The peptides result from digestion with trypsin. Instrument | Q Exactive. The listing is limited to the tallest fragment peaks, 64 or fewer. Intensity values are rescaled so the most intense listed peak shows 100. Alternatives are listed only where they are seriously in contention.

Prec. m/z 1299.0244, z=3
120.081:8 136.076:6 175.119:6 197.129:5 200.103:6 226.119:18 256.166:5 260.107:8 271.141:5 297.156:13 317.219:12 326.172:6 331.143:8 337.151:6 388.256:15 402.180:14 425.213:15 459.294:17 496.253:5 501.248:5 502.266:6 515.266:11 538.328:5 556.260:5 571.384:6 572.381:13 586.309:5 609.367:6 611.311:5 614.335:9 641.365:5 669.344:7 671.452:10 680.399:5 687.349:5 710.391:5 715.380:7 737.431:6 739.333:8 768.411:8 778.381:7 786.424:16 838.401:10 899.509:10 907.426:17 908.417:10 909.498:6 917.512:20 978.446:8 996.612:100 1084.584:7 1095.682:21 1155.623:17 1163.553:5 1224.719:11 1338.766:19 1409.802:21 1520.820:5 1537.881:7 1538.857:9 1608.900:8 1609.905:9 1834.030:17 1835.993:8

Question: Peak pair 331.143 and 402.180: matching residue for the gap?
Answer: Here the gap is 71.037, a match for alanine (A) with its residue mass of 71.037.

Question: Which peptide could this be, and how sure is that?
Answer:
- MQAAIVTALGQAPVFGTFEEPQAQANEVPIDVLAAGIK, probability 99%

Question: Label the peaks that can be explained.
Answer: 120.081 (F immonium) | 197.129 (int PV) | 200.103 (int QA) | 226.119 (int PQ) | 256.166 (int AAI) | 260.107 (b2) | 271.141 (int QAA) | 297.156 (int QAP) | 317.219 (y3) | 326.172 (int EVP) | 331.143 (b3) | 388.256 (y4) | 402.180 (b4) | 425.213 (int PQAQ) | 459.294 (y5) | 496.253 (int PQAQA) | 502.266 (int PVFGT) | 515.266 (b5) | 538.328 (int PIDVL) | 572.381 (y6) | 609.367 (int PIDVLA) | 614.335 (b6) | 671.452 (y7) | 715.380 (b7) | 768.411 (b8-H2O) | 786.424 (b8) | 899.509 (b9) | 917.512 (y18 2+) | 996.612 (y10) | 1084.584 (b11) | 1095.682 (y11) | 1155.623 (b12) | 1224.719 (y12) | 1338.766 (y13) | 1409.802 (y14) | 1520.820 (y15-NH3) | 1608.900 (y16) | 1609.905 (y16 isotope) | 1834.030 (y18)

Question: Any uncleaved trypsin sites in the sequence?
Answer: Zero.

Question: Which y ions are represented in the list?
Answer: y3, y4, y5, y6, y7, y10, y11, y12, y13, y14, y16 and y18.